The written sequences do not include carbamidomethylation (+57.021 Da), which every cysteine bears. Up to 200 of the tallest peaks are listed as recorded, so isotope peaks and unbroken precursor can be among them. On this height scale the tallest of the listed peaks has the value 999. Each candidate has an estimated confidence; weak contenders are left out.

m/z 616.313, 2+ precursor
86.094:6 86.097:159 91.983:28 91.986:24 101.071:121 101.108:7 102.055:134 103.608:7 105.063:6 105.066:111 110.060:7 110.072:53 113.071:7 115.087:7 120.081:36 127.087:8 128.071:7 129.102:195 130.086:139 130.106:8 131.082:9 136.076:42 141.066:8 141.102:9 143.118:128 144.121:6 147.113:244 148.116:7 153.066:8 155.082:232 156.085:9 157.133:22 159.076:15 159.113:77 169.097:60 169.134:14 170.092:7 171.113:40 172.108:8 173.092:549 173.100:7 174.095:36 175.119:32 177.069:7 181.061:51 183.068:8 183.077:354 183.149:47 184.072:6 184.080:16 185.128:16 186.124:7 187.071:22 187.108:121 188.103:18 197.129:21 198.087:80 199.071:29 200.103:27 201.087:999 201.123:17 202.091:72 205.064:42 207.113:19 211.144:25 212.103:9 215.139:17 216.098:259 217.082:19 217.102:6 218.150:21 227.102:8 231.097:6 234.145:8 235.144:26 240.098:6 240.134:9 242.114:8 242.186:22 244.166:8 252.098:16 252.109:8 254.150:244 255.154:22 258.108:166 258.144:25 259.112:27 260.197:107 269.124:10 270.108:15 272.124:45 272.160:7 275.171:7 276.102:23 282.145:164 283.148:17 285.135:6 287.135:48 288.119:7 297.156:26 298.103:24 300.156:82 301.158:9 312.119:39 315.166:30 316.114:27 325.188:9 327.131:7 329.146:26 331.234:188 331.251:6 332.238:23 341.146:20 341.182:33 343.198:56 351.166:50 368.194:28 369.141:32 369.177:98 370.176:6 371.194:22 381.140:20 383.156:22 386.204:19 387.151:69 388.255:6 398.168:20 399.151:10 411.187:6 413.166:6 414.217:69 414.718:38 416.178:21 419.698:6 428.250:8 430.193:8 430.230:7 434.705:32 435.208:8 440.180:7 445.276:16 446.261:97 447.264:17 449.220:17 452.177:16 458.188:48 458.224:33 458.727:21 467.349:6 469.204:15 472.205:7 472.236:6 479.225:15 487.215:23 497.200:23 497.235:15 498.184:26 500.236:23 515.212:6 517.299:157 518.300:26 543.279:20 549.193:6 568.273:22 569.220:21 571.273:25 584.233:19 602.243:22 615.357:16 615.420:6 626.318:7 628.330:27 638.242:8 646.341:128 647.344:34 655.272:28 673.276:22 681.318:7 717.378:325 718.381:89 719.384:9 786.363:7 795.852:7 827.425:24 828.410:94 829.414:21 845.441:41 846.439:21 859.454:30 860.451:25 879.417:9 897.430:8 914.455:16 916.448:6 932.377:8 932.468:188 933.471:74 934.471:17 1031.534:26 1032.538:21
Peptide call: EAVSQAEADALK
Confidence: almost certain
Modified residues: none
Backbone bonds with an ion: 10 of 11
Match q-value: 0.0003
From protein: Large ribosomal subunit protein bL12 (rplL, A0A191W0Z4)
Organism: Vibrio anguillarum
Interpreted peaks: imm. L/I 86.10 | imm. Q 101.07 | imm. K 101.11 | a1 102.06 | y1-H2O 129.10 | y1-NH3 130.09 | y1-H2O isotope 130.11 | internal AV-CO 143.12 | internal AV-CO isotope 144.12 | y1 147.11 | y1 isotope 148.12 | internal AL-CO 157.13 | internal AD-CO 159.08 | internal VS-CO 159.11 | internal VS-H2O 169.10 | internal AV 171.11 | internal QA-CO 172.11 | a2 173.09 | a2 isotope 174.10 | b2-H2O 183.08 | b2-H2O isotope 184.08 | internal AL 185.13 | internal AD 187.07 | internal VS 187.11 | internal SQ-CO 188.10 | internal SQ-H2O 198.09 | internal QA 200.10 | b2 201.09 | b2 isotope 202.09 | internal SQ 216.10 | internal SQ isotope 217.10 | internal AVS-H2O 240.13 | y2-H2O 242.19 | internal ADA 258.11 | internal AVS 258.14 | internal ADA isotope 259.11 | y2 260.20 | internal SQA-H2O 269.12 | internal AEA 272.12 | a3 272.16 | b3-H2O 282.15 | b3-H2O isotope 283.15 | internal SQA 287.14 | internal VSQ-H2O 297.16 | internal EAD-H2O 298.10 | b3 300.16 | b3 isotope 301.16 | internal VSQ 315.17 | internal EAD 316.11 | internal QAE 329.15 | y3 331.23 | y3 isotope 332.24 | b4-H2O 369.18 | b4-H2O isotope 370.18 | internal ADAL 371.19 | internal AVSQ 386.20 | internal AEAD 387.15 | y8-H2O++ 414.22 | y8-H2O++ isotope 414.72 | internal SQAE 416.18 | y4-H2O 428.25 | y4 446.26 | y4 isotope 447.26 | y9-NH3++ 458.22 | y9-NH3++ isotope 458.73 | b5-H2O 497.24 | y5 517.30 | y5 isotope 518.30 | y11-NH3++ 543.28 | b6-H2O 568.27 | y6-H2O 628.33 | y6 646.34 | y6 isotope 647.34 | y7 717.38 | y7 isotope 718.38 | y7 2nd isotope 719.38 | b8 786.36 | y8-H2O 827.43 | y8-NH3 828.41 | y8-NH3 isotope 829.41 | y8 845.44 | y8 isotope 846.44 | y9-H2O 914.46 | y9 932.47 | y9 isotope 933.47 | y9 2nd isotope 934.47 | y10 1031.53 | y10 isotope 1032.54

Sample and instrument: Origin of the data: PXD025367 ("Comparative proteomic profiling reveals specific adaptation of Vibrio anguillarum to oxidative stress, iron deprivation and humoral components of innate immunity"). Sampled organism(s): Vibrio anguillarum. The study examines how the fish pathogen Vibrio anguillarum adapts its proteome to conditions mimicking vibriosis: growth phase, oxidative stress, iron limitation and exposure to salmon serum (complement). Cell pellets and secretomes were profiled by label-free proteomics. The enzyme used for digestion was trypsin. The measurements used Q Exactive as the mass spectrometer and HCD for fragmentation.